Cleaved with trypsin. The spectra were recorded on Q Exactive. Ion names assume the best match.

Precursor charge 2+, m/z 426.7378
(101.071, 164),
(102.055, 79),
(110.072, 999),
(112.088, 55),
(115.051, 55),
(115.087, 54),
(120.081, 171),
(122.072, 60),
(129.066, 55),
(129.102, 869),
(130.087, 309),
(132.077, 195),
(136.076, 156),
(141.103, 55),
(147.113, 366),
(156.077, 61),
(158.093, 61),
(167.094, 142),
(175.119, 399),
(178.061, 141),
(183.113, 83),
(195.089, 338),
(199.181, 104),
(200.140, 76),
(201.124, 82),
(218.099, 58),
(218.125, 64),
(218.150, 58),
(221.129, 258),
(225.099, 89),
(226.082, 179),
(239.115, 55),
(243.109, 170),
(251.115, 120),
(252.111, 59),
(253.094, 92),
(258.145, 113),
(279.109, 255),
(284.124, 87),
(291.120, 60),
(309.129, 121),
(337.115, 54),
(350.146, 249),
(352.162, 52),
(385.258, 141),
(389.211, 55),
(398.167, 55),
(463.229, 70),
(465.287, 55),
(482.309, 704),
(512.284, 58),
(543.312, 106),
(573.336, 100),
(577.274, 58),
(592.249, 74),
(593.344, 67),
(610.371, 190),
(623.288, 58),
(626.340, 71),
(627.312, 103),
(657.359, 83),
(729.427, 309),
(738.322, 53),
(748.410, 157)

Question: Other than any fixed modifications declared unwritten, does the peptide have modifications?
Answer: None.

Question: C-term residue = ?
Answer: R = arginine.

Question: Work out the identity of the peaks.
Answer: 101.071 immonium Q | 112.088 immonium R-NH3 | 158.093 y1-NH3 | 175.119 y1 | 225.099 b2-H2O | 226.082 b2-NH3 | 243.109 b2 | 385.258 y3 | 465.287 y4-NH3 | 482.309 y4 | 593.344 y5-NH3 | 610.371 y5

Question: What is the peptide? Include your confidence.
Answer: NQQPPIR
Probability: 98%

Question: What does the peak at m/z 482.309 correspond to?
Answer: Identity of m/z 482.309: y4 - the last 4 residues (PPIR), charge 1+.